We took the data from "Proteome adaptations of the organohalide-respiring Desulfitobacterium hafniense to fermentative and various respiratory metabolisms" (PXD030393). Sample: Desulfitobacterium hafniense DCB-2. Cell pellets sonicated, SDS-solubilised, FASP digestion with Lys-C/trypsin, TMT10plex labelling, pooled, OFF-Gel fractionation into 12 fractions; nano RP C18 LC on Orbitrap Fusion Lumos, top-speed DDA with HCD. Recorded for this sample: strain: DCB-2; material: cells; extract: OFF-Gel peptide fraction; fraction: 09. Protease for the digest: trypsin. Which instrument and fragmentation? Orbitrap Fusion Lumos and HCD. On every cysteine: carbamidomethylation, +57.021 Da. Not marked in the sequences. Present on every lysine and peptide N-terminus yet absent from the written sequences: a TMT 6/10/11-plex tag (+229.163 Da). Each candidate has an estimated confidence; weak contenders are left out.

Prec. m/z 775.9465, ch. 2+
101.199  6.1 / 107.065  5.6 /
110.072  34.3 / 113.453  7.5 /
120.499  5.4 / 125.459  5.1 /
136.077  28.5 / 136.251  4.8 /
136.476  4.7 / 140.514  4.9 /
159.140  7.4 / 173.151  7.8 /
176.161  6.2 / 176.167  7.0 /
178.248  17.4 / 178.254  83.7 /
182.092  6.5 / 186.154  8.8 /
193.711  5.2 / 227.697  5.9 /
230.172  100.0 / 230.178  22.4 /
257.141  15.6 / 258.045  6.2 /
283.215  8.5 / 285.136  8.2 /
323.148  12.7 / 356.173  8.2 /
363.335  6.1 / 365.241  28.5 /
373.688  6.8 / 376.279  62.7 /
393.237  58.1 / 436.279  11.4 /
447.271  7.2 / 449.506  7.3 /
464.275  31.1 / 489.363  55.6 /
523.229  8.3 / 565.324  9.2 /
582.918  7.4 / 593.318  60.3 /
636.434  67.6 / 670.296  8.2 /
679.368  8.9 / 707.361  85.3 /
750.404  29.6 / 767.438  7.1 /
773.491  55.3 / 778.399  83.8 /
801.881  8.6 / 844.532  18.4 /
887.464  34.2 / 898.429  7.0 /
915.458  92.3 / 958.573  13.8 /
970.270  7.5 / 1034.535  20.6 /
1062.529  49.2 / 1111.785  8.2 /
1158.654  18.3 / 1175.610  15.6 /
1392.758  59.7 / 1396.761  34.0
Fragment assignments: {"110.072": "immonium H", "136.077": "immonium Y", "230.172": "cleaved tag", "257.141": "internal HF-CO", "285.136": "internal HF", "323.148": "internal NAH", "356.173": "internal AHF", "365.241": "a1", "376.279": "y1", "393.237": "b1", "436.279": "a2", "464.275": "b2", "489.363": "y2", "565.324": "a3", "593.318": "b3", "636.434": "y3", "679.368": "a4", "707.361": "b4", "750.404": "a5", "767.438": "precursor-NH3^2", "773.491": "y4", "778.399": "b5", "844.532": "y5", "887.464": "a6", "898.429": "b6-NH3", "915.458": "b6", "958.573": "y6", "1034.535": "a7", "1062.529": "b7", "1158.654": "y8", "1175.610": "b8"}
Peptide call: YAENAHFIK - very strong
Elemental formula: C67[13C]8H113N15[15N]2O18
Calculated monoisotopic mass: 1549.8659 Da
Precursor error: +8.1 ppm
Matched intensity: 74%
Cleavages seen: 8 of 8
Protein: Tryptophanase (tnaA, Q24Q61)
Species: Desulfitobacterium hafniense
Order not fixed by the main ion series: none